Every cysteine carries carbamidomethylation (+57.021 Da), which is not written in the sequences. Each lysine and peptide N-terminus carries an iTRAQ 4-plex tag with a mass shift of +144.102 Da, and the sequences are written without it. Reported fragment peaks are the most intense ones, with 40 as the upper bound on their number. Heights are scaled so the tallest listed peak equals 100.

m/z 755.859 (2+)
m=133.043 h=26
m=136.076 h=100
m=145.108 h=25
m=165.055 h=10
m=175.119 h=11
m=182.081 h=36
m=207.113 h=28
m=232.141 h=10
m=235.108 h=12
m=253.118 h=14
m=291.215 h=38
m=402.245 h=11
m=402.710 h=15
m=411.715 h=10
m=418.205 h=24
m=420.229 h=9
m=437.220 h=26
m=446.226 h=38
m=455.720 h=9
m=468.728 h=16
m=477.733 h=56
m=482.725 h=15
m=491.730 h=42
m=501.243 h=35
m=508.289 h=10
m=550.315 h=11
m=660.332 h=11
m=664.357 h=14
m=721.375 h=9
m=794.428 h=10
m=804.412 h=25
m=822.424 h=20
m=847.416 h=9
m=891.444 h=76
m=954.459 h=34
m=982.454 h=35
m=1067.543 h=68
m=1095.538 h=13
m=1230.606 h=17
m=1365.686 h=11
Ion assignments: 133.043 = Imm-C(cam) | 136.076 = Imm-Y | 145.108 = tag ion | 182.081 = y1 | 235.108 = y2-H2O | 253.118 = y2 | 402.710 = b6-H2O²⁺ | 411.715 = b6²⁺ | 482.725 = b7-H2O²⁺ | 491.730 = b7²⁺ | 664.357 = b4 | 721.375 = b5 | 794.428 = a6 | 804.412 = b6-H2O | 822.424 = b6 | 954.459 = a7 | 982.454 = b7 | 1067.543 = a8 | 1095.538 = b8
Ranking:
#1 RDFTGTCIYAY (0.99)
Molecular formula: C65[13C]3H99N16[15N]O20S | Calculated monoisotopic mass: 1509.7044 Da | Intensity explained: 53% | Cleavages seen: 7 of 10 | Neutral mass: 1509.703 Da | Order taken from the database: R1-T4

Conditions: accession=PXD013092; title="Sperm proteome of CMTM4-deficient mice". The biological material was derived from Mus musculus. Conditions of this sample: material: sperm; itraq mix: Cmtm4 knockout and wild type. The proteins underwent trypsin digestion. Tandem mass spectra were obtained on Q Exactive.